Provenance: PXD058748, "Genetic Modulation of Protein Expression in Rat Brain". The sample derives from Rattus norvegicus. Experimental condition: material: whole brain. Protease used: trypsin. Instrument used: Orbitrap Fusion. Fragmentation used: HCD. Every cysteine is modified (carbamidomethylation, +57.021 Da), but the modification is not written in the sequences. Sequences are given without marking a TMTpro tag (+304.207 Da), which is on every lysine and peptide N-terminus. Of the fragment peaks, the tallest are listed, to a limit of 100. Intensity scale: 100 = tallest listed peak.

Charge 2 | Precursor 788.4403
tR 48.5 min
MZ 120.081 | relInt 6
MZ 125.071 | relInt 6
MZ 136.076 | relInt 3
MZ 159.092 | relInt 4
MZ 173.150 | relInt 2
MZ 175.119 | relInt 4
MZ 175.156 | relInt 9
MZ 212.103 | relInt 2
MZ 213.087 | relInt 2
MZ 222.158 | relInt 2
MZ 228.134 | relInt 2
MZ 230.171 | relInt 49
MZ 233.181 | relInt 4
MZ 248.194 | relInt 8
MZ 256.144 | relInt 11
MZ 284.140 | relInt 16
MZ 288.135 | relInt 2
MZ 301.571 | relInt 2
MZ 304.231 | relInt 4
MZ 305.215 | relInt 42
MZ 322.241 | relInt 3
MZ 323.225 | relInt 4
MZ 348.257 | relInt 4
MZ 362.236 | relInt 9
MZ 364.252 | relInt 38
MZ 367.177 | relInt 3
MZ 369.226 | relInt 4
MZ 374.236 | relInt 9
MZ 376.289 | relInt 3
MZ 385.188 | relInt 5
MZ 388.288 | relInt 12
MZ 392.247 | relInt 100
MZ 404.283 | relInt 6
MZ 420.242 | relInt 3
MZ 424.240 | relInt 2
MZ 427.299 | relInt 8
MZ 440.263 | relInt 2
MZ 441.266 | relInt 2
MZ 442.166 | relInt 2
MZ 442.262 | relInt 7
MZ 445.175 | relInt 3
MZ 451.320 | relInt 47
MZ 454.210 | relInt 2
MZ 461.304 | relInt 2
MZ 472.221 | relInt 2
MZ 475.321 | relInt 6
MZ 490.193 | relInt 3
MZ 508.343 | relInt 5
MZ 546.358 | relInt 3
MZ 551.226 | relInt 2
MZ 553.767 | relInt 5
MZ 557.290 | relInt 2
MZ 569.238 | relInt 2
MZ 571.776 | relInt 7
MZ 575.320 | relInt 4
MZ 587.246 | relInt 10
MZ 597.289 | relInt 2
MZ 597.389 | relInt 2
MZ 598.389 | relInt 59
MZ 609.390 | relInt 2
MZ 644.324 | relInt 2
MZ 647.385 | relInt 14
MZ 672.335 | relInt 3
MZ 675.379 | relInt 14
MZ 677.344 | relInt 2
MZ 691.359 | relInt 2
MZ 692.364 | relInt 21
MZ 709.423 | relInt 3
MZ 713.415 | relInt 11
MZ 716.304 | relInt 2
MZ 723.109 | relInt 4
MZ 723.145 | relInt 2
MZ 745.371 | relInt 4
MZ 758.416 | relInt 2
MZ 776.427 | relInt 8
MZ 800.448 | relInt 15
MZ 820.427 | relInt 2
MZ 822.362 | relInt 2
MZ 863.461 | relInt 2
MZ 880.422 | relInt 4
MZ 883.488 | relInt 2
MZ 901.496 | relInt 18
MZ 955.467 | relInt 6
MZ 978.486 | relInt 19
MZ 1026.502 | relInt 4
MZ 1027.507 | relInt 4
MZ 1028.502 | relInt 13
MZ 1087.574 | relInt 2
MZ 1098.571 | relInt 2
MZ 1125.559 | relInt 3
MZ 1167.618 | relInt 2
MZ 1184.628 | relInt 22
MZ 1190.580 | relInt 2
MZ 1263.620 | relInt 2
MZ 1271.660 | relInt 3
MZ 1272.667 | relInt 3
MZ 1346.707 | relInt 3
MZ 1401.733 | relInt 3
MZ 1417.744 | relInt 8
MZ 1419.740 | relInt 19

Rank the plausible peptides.
SPWTSDFK - very strong, 99%

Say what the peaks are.
mz,ion
120.081,imm(F)
159.092,imm(W)
256.144,internal PW-CO
284.140,internal PW
288.135,internal WT
305.215,cleaved tag
364.252,a1
367.177,internal PWT-H2O
385.188,internal PWT
392.247,b1
451.320,y1
461.304,a2
472.221,internal PWTS
490.193,internal WTSD
587.246,internal PWTSD
598.389,y2
647.385,a3
675.379,b3
713.415,y3
758.416,b4-H2O
776.427,b4
800.448,y4
863.461,b5
883.488,y5-H2O
901.496,y5
978.486,b6
1087.574,y6
1125.559,b7
1184.628,y7

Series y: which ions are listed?
y1, y2, y3, y4, y5, y6 and y7.